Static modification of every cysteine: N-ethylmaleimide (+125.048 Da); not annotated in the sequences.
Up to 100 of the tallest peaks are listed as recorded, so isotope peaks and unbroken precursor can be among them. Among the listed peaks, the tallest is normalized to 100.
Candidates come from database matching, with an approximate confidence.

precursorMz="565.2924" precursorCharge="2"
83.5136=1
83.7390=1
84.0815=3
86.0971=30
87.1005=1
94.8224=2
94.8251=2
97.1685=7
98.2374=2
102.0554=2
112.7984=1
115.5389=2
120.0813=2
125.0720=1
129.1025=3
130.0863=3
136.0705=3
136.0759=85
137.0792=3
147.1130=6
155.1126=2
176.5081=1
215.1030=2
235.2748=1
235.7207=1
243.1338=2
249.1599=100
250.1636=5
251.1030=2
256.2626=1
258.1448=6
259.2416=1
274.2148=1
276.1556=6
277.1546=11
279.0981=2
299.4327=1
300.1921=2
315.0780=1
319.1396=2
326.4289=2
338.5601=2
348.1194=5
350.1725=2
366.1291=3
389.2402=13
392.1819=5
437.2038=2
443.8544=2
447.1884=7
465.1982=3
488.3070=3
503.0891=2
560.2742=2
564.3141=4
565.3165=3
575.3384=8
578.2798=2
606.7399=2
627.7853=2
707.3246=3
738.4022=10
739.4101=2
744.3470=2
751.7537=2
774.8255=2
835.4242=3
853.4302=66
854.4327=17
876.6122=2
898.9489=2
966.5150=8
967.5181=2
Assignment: YIDYSVLEK
Match probability: 99%
Modified residues: none
Chemical formula: C53H80N10O17
Theoretical neutral mass: 1128.5703 Da
Error: -0.0 ppm
Matched intensity: 83%
Bonds covered: 8 of 8
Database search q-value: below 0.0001
Source protein: Proteasome-associated protein ECM29 homolog (CG8858, Q9V677)
Protein positions: 1374-1382
Protein's organism: Drosophila melanogaster
Neutral mass: 1128.570 Da
Order taken from the database: none
Peak labels: 84.0815 imm(K-NH3); 86.0971 imm(L/I); 87.1005 imm(L/I) 13C; 102.0554 imm(E); 129.1025 y1-H2O+; 130.0863 y1-NH3+; 136.0759 imm(Y); 137.0792 imm(Y) 13C; 147.1130 y1+; 243.1338 LE internal; 249.1599 a2+; 250.1636 a2+ 13C; 251.1030 YS internal; 258.1448 y2-H2O+; 276.1556 y2+; 277.1546 b2+; 279.0981 DY internal; 300.1921 SVL internal; 348.1194 DYS-H2O internal; 350.1725 YSV internal; 366.1291 DYS internal; 389.2402 y3+; 392.1819 b3+; 465.1982 DYSV internal; 488.3070 y4+; 575.3384 y5+; 738.4022 y6+; 739.4101 y6+ 13C; 835.4242 y7-H2O+; 853.4302 y7+; 854.4327 y7+ 13C; 966.5150 y8+; 967.5181 y8+ 13C

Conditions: Source organism: Drosophila melanogaster. Sample conditions: strain: S2R+; material: cells; genotype: control knockdown (lacZ dsRNA). Protease: trypsin. Instrument: Q Exactive Plus, HCD.